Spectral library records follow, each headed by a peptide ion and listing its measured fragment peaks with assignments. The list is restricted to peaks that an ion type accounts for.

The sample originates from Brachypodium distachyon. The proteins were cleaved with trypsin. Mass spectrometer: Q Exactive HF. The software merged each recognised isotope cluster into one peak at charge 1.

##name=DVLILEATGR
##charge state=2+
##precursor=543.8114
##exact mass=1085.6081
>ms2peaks
158.092 ... 2 y1-NH3
175.119 ... 8 y1
187.108 ... 56 a2
199.180 ... 27 internal-LI-CO
215.102 ... 68 b2
215.140 ... 2 internal-LE-CO
227.176 ... 12 internal-LI
232.140 ... 4 y2
243.134 ... 4 internal-LE
300.190 ... 1 a3
316.164 ... 2 y3-NH3
328.187 ... 53 b3
333.189 ... 6 y3
387.202 ... 1 y4-NH3
404.225 ... 25 y4
413.274 ... 1 a4
441.273 ... 6 b4
515.258 ... 2 y5-H2O
516.245 ... 2 y5-NH3
533.268 ... 36 y5
629.331 ... 1 y6-NH3
646.352 ... 100 y6
759.436 ... 48 y7
872.521 ... 26 y8
Estimated probability: 99%

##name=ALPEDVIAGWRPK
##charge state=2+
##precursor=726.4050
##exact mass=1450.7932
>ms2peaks
129.102 ... 30 y1-H2O
130.086 ... 4 y1-NH3
147.113 ... 8 y1
157.134 ... 23 a2
159.093 ... 3 imm. W
185.128 ... 9 b2
199.108 ... 15 internal-PE-CO
227.102 ... 19 internal-PE
244.165 ... 9 y2
342.130 ... 44 internal-PED
400.267 ... 6 y3
441.198 ... 35 internal-PEDV
597.320 ... 4 a6
625.318 ... 10 b6
643.369 ... 29 y5
714.405 ... 54 y6
827.488 ... 41 y7
926.553 ... 15 y8
1041.589 ... 25 y9
1170.615 ... 11 y10
1267.678 ... 100 y11
Estimated probability: 99%

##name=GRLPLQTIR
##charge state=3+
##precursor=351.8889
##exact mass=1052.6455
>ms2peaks
112.088 ... 14 imm. R-NH3
158.092 ... 24 y1-NH3
175.119 ... 99 y1
197.104 ... 10 b2-NH3
214.130 ... 18 b2
288.204 ... 34 y2
327.215 ... 100 b3
389.251 ... 47 y3
500.283 ... 23 y4-NH3
517.315 ... 35 y4
537.352 ... 19 b5
Estimated probability: 99%

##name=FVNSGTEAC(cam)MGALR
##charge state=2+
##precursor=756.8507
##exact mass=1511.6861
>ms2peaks
120.081 ... 100 imm. F
174.087 ... 7 internal-NS-CO
175.119 ... 31 y1
202.082 ... 16 internal-NS
219.149 ... 90 a2
247.144 ... 35 b2
361.190 ... 10 b3
416.261 ... 17 y4
547.303 ... 13 y5
707.332 ... 24 y6
778.369 ... 48 y7
907.409 ... 35 y8
1008.458 ... 26 y9
1065.481 ... 48 y10
1152.512 ... 40 y11
1266.554 ... 63 y12
Estimated probability: 99%